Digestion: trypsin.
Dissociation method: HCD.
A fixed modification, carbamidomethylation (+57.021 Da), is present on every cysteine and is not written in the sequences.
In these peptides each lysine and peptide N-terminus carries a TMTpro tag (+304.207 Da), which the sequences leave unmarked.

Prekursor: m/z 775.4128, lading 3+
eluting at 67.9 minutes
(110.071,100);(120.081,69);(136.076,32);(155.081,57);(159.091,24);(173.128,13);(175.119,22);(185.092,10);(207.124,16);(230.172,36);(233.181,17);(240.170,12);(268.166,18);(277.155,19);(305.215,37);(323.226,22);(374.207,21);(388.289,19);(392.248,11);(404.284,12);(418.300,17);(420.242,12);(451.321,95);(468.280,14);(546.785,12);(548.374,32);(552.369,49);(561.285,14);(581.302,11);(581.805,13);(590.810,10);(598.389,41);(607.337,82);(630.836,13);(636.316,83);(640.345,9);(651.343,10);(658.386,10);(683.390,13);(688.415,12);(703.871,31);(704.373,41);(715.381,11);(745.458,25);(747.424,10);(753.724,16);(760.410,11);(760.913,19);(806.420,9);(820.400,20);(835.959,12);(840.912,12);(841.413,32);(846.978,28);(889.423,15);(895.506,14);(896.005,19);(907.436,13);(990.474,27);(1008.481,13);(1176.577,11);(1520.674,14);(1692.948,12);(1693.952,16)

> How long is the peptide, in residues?
The peptide has 16 residues.

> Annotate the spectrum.
451.321 is y1 +K, 598.389 is y2 +F, 745.458 is y3 +F, 420.242 is b1 +D, 636.316 is b3 +SE, 820.400 is b5 +PS, 907.436 is b6 +S, 1008.481 is b7 +T, 835.959 is y13-H2O²⁺, 889.423 is b6-H2O, 990.474 is b7-H2O, 1176.577 is b9-H2O, 392.248 is a1, 120.081 is imm F, 305.215 is tag ion

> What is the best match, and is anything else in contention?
{"DSEPSSTVSLNGTFFK": "99%"}

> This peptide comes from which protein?
Transcription termination factor 2 (TTF2, Q9UNY4), residues 965 to 980.

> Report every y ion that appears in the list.
y1, y2 and y3.

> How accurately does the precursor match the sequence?
Compared with the calculated m/z (775.4137), the error amounts to -1.2 ppm.

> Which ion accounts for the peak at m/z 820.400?
Ion b5 is the peak at m/z 820.400: the first 5 residues (DSEPS), charge 1+.